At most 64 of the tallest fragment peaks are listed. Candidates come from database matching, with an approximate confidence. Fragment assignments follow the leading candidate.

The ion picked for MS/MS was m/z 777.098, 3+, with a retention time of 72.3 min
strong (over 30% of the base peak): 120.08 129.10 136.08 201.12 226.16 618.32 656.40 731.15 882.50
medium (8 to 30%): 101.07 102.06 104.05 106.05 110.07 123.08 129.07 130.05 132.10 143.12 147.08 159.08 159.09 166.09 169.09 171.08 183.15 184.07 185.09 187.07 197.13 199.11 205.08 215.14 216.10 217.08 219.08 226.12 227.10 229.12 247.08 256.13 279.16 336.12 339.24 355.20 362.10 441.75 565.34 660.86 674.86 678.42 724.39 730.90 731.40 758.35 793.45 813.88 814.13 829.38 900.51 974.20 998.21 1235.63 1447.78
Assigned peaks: 205.08 is y2, 656.40 is y6, 882.50 is y8, 441.75 is y8++, 900.51 is b8, 1235.63 is b11, 618.32 is b11++, 674.86 is b12++, 1447.78 is b13, 724.39 is b13++, 187.07 is y2-H2O, 336.12 is internal GYD, 339.24 is internal PKI, 355.20 is internal EPK, 565.34 is internal PEPKI, 678.42 is internal PEPKII, 102.06 is imm. E, 104.05 is imm. M, 136.08 is imm. Y
Candidate: RKGMNTLVGYDLVPEPKIIDA
Confidence: 90%
Alternative assignments: none close
Modified residues: none; Monoisotopic mass: 2328.2512 Da; Share of listed intensity explained: 36%; Bond coverage: 6 of 20; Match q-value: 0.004; Source protein: Cytochrome c oxidase subunit 5A, mitochondrial (Cox5a, P12787); Position in protein: 67-87; Taxon: Mus musculus; Measured neutral mass: 2328.272 Da

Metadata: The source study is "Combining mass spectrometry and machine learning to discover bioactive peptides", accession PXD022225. The sample originates from Mus musculus. Peptidome map of seven metabolically active mouse tissues (liver, muscle, ileum, brain, pancreas, epididymal and subcutaneous fat) from four diabetes-research mouse groups: leptin receptor-deficient db/db versus db/+ on C57BL/KS, and C57BL/6J on low-fat versus high-fat diet, with 12 animals per group. The data were used to train a machine learning model that ranks candidate bioactive peptides, some of which were then tested for function. Sample details: material: brain; strain: C57BL/KS; genotype: Lepr db/+; health: lean control; time: age 15 weeks. Sample preparation did not include digestion with a protease. How were the ions fragmented? By HCD.